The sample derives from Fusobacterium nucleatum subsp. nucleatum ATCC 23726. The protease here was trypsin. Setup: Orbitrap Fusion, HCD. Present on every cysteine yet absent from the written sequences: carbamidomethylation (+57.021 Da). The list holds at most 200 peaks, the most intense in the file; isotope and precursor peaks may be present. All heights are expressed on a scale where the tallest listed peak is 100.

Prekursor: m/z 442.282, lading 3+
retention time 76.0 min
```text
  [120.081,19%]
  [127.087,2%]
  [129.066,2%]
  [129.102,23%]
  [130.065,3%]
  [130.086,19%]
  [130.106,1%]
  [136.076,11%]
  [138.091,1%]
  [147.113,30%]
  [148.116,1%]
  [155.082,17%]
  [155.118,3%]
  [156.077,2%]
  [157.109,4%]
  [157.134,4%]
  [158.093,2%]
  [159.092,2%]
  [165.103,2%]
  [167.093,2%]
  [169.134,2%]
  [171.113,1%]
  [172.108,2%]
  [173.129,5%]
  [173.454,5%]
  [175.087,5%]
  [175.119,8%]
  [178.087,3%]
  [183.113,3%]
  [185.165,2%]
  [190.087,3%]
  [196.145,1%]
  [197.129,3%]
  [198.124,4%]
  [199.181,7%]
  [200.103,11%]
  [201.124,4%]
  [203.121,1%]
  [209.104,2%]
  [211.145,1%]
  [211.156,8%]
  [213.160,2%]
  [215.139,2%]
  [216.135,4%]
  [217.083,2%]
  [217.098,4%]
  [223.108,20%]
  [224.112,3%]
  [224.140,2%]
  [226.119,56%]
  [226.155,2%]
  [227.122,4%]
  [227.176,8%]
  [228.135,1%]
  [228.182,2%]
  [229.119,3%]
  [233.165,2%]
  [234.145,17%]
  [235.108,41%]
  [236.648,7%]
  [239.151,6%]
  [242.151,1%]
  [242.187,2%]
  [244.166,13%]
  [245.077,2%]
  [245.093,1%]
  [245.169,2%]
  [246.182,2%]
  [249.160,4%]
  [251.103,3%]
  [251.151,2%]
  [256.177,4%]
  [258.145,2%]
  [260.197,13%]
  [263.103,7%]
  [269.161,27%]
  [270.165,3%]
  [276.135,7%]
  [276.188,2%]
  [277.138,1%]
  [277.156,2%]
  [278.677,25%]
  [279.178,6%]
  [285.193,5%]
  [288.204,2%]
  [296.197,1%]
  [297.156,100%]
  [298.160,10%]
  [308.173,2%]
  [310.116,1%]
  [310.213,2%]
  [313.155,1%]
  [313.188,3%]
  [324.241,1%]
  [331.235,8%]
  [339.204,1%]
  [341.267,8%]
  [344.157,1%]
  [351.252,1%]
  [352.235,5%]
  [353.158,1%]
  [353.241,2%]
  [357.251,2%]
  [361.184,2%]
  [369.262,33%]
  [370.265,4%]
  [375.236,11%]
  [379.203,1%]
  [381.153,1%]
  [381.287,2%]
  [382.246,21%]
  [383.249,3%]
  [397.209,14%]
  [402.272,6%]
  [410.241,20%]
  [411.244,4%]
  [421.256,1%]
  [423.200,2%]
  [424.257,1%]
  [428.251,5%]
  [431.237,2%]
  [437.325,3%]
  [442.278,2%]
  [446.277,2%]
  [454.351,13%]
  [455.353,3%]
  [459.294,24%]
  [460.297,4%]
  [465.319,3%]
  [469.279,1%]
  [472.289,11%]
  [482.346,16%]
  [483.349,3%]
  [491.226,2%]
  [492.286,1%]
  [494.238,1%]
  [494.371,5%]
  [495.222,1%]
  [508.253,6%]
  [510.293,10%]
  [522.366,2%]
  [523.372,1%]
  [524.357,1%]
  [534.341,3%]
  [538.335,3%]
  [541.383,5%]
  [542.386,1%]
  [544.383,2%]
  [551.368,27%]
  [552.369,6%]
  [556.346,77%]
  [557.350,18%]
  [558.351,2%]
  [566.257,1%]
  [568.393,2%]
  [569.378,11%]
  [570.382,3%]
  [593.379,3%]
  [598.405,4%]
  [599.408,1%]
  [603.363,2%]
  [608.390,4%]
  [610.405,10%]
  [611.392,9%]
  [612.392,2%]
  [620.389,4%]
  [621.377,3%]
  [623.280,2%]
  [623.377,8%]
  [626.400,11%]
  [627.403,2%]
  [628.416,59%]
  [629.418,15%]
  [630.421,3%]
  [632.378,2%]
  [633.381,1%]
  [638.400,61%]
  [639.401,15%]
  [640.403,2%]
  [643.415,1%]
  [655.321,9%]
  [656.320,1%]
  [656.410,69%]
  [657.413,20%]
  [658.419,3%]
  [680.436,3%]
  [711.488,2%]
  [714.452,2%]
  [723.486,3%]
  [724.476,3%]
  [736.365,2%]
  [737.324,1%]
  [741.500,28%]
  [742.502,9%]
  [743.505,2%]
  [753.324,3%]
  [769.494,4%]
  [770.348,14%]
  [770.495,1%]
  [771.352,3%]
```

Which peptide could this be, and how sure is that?
  RVLLSSIPGAAIK (99%)

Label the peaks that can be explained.
120.081 (b2-NH3(2+)) | 129.102 (y1-H2O) | 130.086 (y1-NH3) | 130.106 (y1-H2O iso1) | 147.113 (y1) | 148.116 (y1 iso1) | 200.103 (internal-GAA) | 226.119 (internal-PGA) | 227.122 (internal-PGA iso1) | 228.182 (a2) | 233.165 (b4-NH3(2+)) | 239.151 (b2-NH3) | 242.187 (y2-H2O) | 256.177 (b2) | 260.197 (y2) | 276.188 (b5-H2O(2+)) | 278.677 (y6(2+)) | 279.178 (y6(2+) iso1) | 285.193 (b5(2+)) | 297.156 (internal-PGAA) | 298.160 (internal-PGAA iso1) | 313.188 (internal-GAAI) | 331.235 (y3) | 339.204 (internal-IPGA) | 341.267 (a3) | 351.252 (b3-H2O) | 352.235 (b3-NH3) | 353.241 (b3-NH3 iso1) | 369.262 (b3) | 370.265 (b3 iso1) | 402.272 (y4) | 410.241 (internal-PGAAI) | 411.244 (internal-PGAAI iso1) | 454.351 (a4) | 455.353 (a4 iso1) | 459.294 (y5) | 460.297 (y5 iso1) | 465.319 (b4-NH3) | 482.346 (b4) | 483.349 (b4 iso1) | 541.383 (a5) | 542.386 (a5 iso1) | 551.368 (b5-H2O) | 552.369 (b5-H2O iso1) | 556.346 (y6) | 557.350 (y6 iso1) | 558.351 (y6 iso2) | 569.378 (b5) | 570.382 (b5 iso1) | 628.416 (a6) | 629.418 (a6 iso1) | 630.421 (a6 iso2) | 638.400 (b6-H2O) | 639.401 (b6-H2O iso1) | 640.403 (b6-H2O iso2) | 656.410 (b6) | 657.413 (b6 iso1) | 658.419 (b6 iso2) | 741.500 (a7) | 742.502 (a7 iso1) | 743.505 (a7 iso2) | 769.494 (b7) | 770.495 (b7 iso1)

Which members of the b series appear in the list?
b2, b3, b4, b5, b6 and b7.

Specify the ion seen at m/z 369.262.
For m/z 369.262, the assignment is b3: the first 3 residues (RVL), charge 1+.